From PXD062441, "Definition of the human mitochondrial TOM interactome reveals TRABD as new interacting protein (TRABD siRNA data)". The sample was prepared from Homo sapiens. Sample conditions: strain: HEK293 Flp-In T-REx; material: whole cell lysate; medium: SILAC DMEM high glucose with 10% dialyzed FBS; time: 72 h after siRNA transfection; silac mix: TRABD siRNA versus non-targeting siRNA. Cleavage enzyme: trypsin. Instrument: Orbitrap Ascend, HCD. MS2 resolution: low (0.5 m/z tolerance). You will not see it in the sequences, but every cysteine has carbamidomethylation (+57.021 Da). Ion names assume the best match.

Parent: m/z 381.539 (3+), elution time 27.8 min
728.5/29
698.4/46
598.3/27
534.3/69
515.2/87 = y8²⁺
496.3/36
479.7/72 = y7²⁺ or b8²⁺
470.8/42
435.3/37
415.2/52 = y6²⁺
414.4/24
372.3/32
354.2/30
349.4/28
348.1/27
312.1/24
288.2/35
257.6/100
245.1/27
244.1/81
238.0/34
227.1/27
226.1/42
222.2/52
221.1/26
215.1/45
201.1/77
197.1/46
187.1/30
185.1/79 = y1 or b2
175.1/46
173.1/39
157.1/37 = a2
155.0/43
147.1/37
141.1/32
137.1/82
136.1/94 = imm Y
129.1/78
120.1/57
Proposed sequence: LAELSDYR(+10)R(+10) (98%)
Mods: a heavy SILAC label on R8 and a heavy SILAC label on R9 | Bond coverage: 2 of 8 | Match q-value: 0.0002 | From protein: RNA-binding protein 14 (RBM14, Q96PK6) | Residues: 608-616 | Precursor neutral mass: 1141.595 Da